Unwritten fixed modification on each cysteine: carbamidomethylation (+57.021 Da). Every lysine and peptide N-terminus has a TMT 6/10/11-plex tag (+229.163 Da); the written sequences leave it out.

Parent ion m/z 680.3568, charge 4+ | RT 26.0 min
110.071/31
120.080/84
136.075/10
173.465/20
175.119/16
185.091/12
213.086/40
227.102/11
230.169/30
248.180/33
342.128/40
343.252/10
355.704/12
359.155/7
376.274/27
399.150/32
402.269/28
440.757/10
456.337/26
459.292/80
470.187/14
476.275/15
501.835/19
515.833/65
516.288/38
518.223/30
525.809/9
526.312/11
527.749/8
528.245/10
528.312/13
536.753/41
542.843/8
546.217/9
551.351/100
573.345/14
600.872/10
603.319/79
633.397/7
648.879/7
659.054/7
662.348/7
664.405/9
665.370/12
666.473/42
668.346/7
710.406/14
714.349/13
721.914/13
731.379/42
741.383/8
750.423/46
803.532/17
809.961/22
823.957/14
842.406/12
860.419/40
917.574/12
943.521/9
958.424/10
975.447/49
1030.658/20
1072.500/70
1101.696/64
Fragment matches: 551.351 (b8++); 120.080 (F immonium); 459.292 (b6++); 603.319 (y6); 1072.500 (y10); 515.833 (b7++); 1101.696 (b8); 975.447 (y9); 750.423 (b12++); 666.473 (b4); 731.379 (y7); 536.753 (y10++); 860.419 (y8); 213.086 (PD internal); 342.128 (PED internal); 516.288 (y5); 399.150 (PEDG internal); 110.071 (H immonium); 230.169 (tag ion); 402.269 (b5++); 456.337 (b2); 1030.658 (b7); 803.532 (b5); 175.119 (y1); 470.187 (PDEQ internal); 823.957 (b13++); 721.914 (b11++); 714.349 (y7-NH3); 842.406 (y8-H2O); 917.574 (b6); 185.091 (PD-CO internal); 227.102 (PE internal); 343.252 (b1); 528.245 (y10-NH3++); 664.405 (b10++); 546.217 (PEDGF internal); 527.749 (y10-H2O++); 542.843 (b8-NH3++)
Top candidate: IIPIHNLAPEDGFPDEQSGGNLR (high, 99%)
Modified residues: only the fixed ones
Molecular formula: C117[13C]4H189N32[15N]O38
Calculated mass: 2717.3976 Da
Error: +0.2 ppm
From protein: Putative ER to golgi transport protein (CTHT_0017030, G0S2F3)
Observed mass: 2717.398 Da

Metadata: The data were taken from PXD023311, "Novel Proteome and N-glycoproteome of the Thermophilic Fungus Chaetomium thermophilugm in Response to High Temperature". This one is from Thermochaetoides thermophila. Experimental condition: strain: CGMCC 3.17990; material: mycelium; medium: CCM medium; time: 3 days growth; temperature: 30, 50 and 55 °C mixed in one TMT set; fraction: 13. Protein digestion was performed with trypsin. Acquisition details: instrument Q Exactive Plus, fragmentation HCD.